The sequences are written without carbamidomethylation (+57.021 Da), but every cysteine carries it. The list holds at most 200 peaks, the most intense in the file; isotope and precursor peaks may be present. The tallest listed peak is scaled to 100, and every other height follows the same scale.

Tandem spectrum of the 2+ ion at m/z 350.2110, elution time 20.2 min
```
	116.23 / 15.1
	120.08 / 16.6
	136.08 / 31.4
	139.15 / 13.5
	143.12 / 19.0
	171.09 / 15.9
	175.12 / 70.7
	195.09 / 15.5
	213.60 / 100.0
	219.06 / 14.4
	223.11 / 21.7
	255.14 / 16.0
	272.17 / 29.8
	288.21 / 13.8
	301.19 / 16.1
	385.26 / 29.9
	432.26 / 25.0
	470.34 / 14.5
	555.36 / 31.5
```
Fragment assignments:
175.12	y1
272.17	y2
385.26	y3
555.36	y5
255.14	y2-NH3
Call: GSGLLPR 95%
Backbone bonds with an ion: 4 of 6 | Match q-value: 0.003

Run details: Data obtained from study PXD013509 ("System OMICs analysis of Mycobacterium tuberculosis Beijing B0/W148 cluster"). The sample derives from Mycobacterium tuberculosis. Experimental condition: material: cells; medium: Middlebrook 7H9 with OADC; extract: whole-cell lysate, in-gel trypsin digest. Digestion was done with trypsin. The instrument used was Q Exactive.